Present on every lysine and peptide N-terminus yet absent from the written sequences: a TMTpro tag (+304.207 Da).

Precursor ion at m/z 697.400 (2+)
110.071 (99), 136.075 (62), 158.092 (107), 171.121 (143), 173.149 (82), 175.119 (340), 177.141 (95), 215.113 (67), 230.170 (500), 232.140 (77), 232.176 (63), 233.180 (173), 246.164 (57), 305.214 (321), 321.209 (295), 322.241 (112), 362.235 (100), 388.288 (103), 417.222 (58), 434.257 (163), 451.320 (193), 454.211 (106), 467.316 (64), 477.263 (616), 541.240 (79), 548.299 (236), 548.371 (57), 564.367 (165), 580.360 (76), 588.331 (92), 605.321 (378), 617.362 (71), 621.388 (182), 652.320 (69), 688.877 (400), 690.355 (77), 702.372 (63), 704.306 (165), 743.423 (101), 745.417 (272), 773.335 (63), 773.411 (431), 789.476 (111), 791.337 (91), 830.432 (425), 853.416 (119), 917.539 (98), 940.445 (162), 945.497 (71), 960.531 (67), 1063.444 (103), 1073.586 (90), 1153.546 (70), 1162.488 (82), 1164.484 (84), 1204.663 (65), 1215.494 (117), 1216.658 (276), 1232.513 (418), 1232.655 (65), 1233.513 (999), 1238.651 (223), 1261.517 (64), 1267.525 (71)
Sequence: GDAGPAGP(ox)K (highly likely, 90%)
PTMs: oxidation on P8
Chemical formula: C48[13C]14H102N12[15N]4O19
Explained intensity: 33%
Source protein: Collagen alpha-1(I) chain (Col1a1, P11087)
Position in protein: 267-275
Species: Mus musculus
Observed mass: 1392.785 Da
Matched peaks:
110.071 99 unknown
136.075 62 unknown
158.092 107 unknown
171.121 143 unknown
173.149 82 unknown
175.119 340 unknown
177.141 95 unknown
215.113 67 unknown
230.170 500 unknown
232.140 77 unknown
232.176 63 unknown
233.180 173 unknown
246.164 57 unknown
305.214 321 cleaved tag
321.209 295 unknown
322.241 112 unknown
362.235 100 b1
388.288 103 unknown
417.222 58 unknown
434.257 163 unknown
451.320 193 y1
454.211 106 unknown
467.316 64 unknown
477.263 616 b2
541.240 79 unknown
548.299 236 b3
548.371 57 unknown
564.367 165 y2
580.360 76 unknown
588.331 92 unknown
605.321 378 b4
617.362 71 unknown
621.388 182 y3
652.320 69 unknown
688.877 400 unknown
690.355 77 unknown
702.372 63 b5
704.306 165 unknown
743.423 101 unknown
745.417 272 a6
773.335 63 unknown
773.411 431 b6
789.476 111 y5
791.337 91 unknown
830.432 425 b7
853.416 119 unknown
917.539 98 y7
940.445 162 unknown
945.497 71 unknown
960.531 67 unknown
1063.444 103 unknown
1073.586 90 unknown
1153.546 70 unknown
1162.488 82 unknown
1164.484 84 unknown
1204.663 65 unknown
1215.494 117 unknown
1216.658 276 unknown
1232.513 418 unknown
1232.655 65 unknown
1233.513 999 unknown
1238.651 223 unknown
1261.517 64 unknown
1267.525 71 unknown

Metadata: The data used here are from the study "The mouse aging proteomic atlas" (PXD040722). Taxon: Mus musculus. Recorded for this sample: strain: C57BL/6J; genotype: wild type; mixed in run: ages 6, 15, 24 and 30 months. Digestion enzyme: trypsin. The measurements were made on Orbitrap Fusion Lumos.